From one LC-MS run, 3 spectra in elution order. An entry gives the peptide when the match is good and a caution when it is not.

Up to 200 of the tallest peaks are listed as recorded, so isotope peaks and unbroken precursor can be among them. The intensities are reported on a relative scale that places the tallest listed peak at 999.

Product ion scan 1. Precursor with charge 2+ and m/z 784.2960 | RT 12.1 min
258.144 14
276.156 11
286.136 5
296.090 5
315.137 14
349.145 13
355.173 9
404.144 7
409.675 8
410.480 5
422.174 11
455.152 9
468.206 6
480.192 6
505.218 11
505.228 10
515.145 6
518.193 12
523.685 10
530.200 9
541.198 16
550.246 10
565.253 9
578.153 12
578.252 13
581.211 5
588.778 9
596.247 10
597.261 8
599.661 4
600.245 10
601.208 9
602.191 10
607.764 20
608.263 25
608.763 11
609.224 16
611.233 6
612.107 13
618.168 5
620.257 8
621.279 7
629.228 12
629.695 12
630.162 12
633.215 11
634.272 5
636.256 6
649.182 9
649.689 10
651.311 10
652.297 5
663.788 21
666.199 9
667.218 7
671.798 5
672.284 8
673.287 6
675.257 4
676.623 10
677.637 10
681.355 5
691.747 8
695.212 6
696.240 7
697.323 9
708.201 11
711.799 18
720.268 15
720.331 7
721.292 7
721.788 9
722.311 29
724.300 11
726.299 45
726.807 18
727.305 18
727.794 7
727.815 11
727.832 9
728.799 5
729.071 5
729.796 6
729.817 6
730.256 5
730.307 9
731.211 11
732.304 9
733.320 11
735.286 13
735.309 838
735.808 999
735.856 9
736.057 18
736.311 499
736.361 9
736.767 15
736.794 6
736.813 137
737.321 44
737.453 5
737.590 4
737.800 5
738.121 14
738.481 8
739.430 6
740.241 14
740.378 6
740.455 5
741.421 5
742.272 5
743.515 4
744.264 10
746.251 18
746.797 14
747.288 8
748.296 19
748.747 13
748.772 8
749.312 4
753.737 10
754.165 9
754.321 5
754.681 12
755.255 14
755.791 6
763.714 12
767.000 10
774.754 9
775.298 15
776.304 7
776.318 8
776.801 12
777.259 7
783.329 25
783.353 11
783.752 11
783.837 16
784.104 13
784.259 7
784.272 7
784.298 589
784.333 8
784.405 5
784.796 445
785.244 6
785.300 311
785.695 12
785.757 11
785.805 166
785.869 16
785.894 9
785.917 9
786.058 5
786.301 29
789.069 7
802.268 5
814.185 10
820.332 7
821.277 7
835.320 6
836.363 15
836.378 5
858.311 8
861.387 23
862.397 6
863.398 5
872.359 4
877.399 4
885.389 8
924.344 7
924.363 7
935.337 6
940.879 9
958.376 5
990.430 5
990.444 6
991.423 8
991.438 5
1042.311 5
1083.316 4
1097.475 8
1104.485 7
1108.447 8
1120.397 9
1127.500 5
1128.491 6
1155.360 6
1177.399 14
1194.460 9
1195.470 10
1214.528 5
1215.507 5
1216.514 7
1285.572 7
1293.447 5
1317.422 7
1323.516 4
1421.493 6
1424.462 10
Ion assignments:
  276.16 y2 +EK
  505.22 y5 +GGD
  634.27 y6 +E
  748.30 y7 +N
  861.39 y8 +L
  990.43 y9 +E
  1127.50 y10 +H
  1214.53 y11 +S
  607.76 y11^2
  672.28 y12^2 +E
  755.79 y13^2 +S[Phospho]
  578.15 b5
  1120.40 b10
  1177.40 b11 +G
  1421.49 b13 +DE
  258.14 y2-H2O
  609.22 b6-H3PO4
  722.31 b7-H3PO4
  802.27 b7-H2O
  836.36 b8-H3PO4
  1194.46 b12-H3PO4
  1323.52 b13-H3PO4
  735.31 parent-H3PO4^2
  775.30 parent-H2O^2
  608.26 y11^2+i
  608.76 y11^2+2i
  735.81 parent-H3PO4^2+i
  736.31 parent-H3PO4^2+2i
  862.40 y8+i
  863.40 y8+2i
  991.44 y9+i
  1195.47 b12-H3PO4+i
Proposed peptide: GS[Phospho]ESHELNEGGDEK (75%); or GSES[Phospho]HELNEGGDEK (25%)
Localization is not certain.
From protein: F-actin-uncapping protein LRRC16A (CARMIL1, Q5VZK9)
Protein positions: 1046-1059
Species: Homo sapiens

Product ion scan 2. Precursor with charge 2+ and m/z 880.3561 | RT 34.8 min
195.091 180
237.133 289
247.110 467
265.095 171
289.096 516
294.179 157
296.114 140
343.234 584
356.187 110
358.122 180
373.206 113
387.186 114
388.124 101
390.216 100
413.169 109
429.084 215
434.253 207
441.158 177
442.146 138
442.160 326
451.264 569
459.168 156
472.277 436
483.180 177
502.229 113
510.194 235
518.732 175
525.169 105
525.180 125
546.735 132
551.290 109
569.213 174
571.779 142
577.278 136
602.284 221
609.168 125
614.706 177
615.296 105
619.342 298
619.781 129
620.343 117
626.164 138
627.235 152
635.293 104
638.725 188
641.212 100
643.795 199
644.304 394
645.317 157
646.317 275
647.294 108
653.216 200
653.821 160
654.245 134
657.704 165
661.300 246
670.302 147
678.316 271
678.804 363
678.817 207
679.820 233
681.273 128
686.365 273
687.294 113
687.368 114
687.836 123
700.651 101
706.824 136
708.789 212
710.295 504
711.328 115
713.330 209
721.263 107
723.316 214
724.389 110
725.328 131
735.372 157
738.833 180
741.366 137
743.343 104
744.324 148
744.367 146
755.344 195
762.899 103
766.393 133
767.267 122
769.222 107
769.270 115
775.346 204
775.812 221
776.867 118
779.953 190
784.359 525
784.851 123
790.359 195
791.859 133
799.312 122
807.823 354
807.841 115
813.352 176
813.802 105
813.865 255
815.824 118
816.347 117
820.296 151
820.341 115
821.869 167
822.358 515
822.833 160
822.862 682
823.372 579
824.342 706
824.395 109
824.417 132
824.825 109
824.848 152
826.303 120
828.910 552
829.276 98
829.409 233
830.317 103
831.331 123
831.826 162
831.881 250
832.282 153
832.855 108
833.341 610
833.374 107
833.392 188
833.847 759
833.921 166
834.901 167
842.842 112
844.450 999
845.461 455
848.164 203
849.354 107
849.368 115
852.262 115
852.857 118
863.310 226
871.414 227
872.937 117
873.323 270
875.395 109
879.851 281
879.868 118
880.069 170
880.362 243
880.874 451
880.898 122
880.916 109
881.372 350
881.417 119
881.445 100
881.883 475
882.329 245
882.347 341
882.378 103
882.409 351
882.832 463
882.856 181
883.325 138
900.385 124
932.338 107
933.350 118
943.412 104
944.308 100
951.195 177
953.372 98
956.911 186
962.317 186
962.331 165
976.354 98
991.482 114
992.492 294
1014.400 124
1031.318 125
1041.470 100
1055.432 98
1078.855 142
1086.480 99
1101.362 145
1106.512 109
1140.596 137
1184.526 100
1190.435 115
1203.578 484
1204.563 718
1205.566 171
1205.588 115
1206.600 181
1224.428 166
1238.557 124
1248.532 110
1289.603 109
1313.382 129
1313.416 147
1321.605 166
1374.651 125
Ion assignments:
  343.23 y3 +PVK
  472.28 y4 +E
  619.34 y5 +F
  844.45 y7 +PQ
  991.48 y8 +M[Oxidation]
  1106.51 y9 +D
  1203.58 y10 +P
  602.28 y10^2
  289.10 b3 +GAC[Carbamidomethyl]
  769.22 b7
  643.80 y11-H3PO4^2
  807.82 y13-NH3^2
  842.84 y14-H2O^2
  358.12 b4-H2O
  459.17 b5-H3PO4
  852.26 b8-CH4SO
  1190.44 b11-H3PO4
  880.36 parent^2
  620.34 y5+i
  845.46 y7+i
Proposed peptide: GAC[Carbamidomethyl]ST[Phospho]PDM[Oxidation]PQFEPVK (50%); or GAC[Carbamidomethyl]S[Phospho]TPDM[Oxidation]PQFEPVK (45%)
Localization is not certain.
From protein: Band 4.1-like protein 1 (EPB41L1, Q9H4G0)
Protein positions: 682-696
Species: Homo sapiens

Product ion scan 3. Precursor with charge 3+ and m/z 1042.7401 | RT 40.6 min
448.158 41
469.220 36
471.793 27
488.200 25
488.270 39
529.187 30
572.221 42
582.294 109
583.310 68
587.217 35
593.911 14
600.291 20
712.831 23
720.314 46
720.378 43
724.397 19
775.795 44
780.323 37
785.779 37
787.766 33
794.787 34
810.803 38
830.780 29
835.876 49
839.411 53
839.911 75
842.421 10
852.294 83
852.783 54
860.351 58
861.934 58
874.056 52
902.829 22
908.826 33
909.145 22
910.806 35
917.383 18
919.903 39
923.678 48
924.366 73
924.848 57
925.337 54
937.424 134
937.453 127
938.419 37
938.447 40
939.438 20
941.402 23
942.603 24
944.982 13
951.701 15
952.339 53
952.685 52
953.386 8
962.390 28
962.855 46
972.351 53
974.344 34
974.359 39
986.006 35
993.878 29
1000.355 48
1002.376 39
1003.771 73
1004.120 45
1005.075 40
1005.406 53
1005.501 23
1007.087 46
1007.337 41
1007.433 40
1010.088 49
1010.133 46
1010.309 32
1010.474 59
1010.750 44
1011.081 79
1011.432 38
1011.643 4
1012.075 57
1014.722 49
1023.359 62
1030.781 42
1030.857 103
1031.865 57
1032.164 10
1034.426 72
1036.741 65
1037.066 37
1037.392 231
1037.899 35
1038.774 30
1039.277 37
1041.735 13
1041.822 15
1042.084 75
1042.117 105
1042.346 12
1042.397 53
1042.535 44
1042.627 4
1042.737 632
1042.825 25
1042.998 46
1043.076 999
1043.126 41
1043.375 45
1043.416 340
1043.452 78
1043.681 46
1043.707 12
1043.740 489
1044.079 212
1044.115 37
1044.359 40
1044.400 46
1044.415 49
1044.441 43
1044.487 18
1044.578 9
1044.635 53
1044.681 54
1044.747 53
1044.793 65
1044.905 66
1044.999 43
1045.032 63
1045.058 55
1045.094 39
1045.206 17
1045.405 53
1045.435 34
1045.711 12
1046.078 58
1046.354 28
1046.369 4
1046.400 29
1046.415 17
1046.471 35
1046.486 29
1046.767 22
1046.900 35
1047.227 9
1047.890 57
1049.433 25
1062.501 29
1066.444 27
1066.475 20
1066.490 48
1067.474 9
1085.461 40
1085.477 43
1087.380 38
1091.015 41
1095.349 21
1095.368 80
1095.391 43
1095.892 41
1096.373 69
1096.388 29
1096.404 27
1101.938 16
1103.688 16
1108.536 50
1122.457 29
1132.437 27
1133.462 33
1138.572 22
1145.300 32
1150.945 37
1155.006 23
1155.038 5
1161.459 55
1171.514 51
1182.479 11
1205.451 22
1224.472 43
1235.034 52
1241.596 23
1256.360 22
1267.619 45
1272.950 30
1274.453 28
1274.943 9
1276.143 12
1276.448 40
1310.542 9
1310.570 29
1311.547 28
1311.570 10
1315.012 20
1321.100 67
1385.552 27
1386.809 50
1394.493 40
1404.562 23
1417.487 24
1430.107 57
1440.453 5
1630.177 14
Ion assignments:
  582.29 y4
  937.45 y7 +PEE
  469.22 y7^2
  1066.49 y8 +E
  1310.57 y10 +ED
  962.39 b8
  787.77 b13^2
  852.29 b14^2 +E
  908.83 b15^2 +L
  1030.86 b17^2 +ED
  1095.39 b18^2 +E
  1272.95 b21^2 +PEE
  1132.44 b10-H3PO4
  924.37 b16-H3PO4^2
  1010.09 parent-H3PO4^3
  1036.74 parent-H2O^3
  1042.74 parent^3
  1043.08 parent^3+i
  1043.42 parent^3+2i
  1095.89 b18^2+i
  1096.39 b18^2+2i
  1311.57 y10+i
Proposed peptide: VTDKDC[Carbamidomethyl]NES[Phospho]TDNDELEDEPEEPFYR (65%); or VTDKDC[Carbamidomethyl]NEST[Phospho]DNDELEDEPEEPFYR (20%)
Localization is not certain.
From protein: Zinc finger and BTB domain-containing protein 1 (ZBTB1, Q9Y2K1)
Protein positions: 347-371
Species: Homo sapiens

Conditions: Source organism: Homo sapiens. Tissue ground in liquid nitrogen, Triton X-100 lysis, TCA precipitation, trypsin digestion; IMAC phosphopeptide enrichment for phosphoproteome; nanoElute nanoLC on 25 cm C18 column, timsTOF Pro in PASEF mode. The protease here was trypsin.